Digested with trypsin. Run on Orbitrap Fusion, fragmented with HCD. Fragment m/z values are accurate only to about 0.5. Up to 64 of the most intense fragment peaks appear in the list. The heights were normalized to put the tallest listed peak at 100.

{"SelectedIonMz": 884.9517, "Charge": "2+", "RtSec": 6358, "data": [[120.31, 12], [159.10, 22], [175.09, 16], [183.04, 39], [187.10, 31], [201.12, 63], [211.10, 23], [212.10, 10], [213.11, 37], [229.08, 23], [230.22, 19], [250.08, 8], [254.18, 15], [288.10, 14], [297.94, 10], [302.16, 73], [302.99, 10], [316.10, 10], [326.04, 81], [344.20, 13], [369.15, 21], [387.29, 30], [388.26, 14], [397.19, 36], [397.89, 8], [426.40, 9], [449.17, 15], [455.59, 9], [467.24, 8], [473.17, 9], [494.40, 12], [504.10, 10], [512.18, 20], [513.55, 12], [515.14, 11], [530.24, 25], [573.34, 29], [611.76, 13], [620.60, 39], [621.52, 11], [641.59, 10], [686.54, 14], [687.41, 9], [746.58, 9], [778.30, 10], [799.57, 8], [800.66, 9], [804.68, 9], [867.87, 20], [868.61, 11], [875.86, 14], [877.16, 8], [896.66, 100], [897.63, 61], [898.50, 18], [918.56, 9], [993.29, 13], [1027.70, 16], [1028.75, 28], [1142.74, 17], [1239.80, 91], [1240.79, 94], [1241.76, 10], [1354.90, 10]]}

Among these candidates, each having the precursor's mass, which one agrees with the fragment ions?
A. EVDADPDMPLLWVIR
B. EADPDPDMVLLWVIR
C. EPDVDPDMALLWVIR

A, that is, EVDADPDMPLLWVIR.

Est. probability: 0.99
Labelled peaks:
159.10: immonium W
175.09: y(1)
201.12: a(2)
211.10: b(2)-H2O
229.08: b(2)
288.10: y(2)
316.10: a(3)
326.04: b(3)-H2O
344.20: b(3)
369.15: y(3)-H2O
387.29: y(3)
397.19: b(4)-H2O
512.18: b(5)-H2O
530.24: b(5)
573.34: y(4)
620.60: y(10)++
686.54: y(5)
799.57: y(6)
875.86: p-H2O++
896.66: y(7)
897.63: y(7) M+1
1027.70: y(8)
1142.74: y(9)
1239.80: y(10)
1354.90: y(11)